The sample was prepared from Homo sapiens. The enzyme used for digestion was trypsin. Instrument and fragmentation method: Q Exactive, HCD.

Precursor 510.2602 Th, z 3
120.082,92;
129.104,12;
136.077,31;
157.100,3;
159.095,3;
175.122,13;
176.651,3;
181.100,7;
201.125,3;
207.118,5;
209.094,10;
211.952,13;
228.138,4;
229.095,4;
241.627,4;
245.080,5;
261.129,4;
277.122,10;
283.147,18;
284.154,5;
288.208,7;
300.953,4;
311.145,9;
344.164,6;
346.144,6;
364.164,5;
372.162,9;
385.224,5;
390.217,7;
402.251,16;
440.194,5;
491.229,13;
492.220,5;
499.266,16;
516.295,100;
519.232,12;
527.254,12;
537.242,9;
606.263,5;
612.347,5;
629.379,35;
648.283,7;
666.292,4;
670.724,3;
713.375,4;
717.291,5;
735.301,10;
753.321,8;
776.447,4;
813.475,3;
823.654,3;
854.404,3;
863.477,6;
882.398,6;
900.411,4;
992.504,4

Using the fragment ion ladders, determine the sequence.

A neutral mass of 1527.759 Da follows from the precursor at m/z 510.2602 with charge 3+.

The y ions, taken from the C-terminus, build up from water plus a proton (19.018):
y1 175.122: +156.104 = R
y2 288.208: +113.086 = L/I
y3 402.251: +114.043 = N
y4 516.295: +114.044 = N
y5 629.379: +113.084 = L/I
y6 776.447: +147.068 = F
y7 863.477: +87.030 = S
y8 992.504: +129.027 = E
Taking the last y ion from MH+ leaves 536.26 = a stretch of undetermined residues

Series: b; read from: N-terminus; start: a proton (1.007):
b? 537.242: +536.235 = a stretch of undetermined residues
b? 666.292: +129.050 = E
b? 753.321: +87.029 = S

Combined: [536.235]ESFLNNLR. These steps give only the mass of each gap. Mass does not tell L from I, so L stands for either.

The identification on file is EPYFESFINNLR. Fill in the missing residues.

536.235 Da is EPYF, whose residues add up to 536.227.
The peptide's calculated mass is 1527.736 Da.

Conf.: high
Peak annotations:
m/z 120.082: immonium F
m/z 136.077: immonium Y
m/z 175.122: y1
m/z 209.094: b2-18
m/z 228.138: int IN
m/z 229.095: int NN
m/z 261.129: int PY
m/z 277.122: int FE
m/z 283.147: int YF-28
m/z 288.208: y2
m/z 311.145: int YF
m/z 372.162: b3-18
m/z 385.224: y3-17
m/z 402.251: y3
m/z 499.266: y4-17
m/z 516.295: y4
m/z 519.232: b4-18
m/z 537.242: b4
m/z 612.347: y5-17
m/z 629.379: y5
m/z 648.283: b5-18
m/z 666.292: b5
m/z 735.301: b6-18
m/z 753.321: b6
m/z 776.447: y6
m/z 863.477: y7
m/z 992.504: y8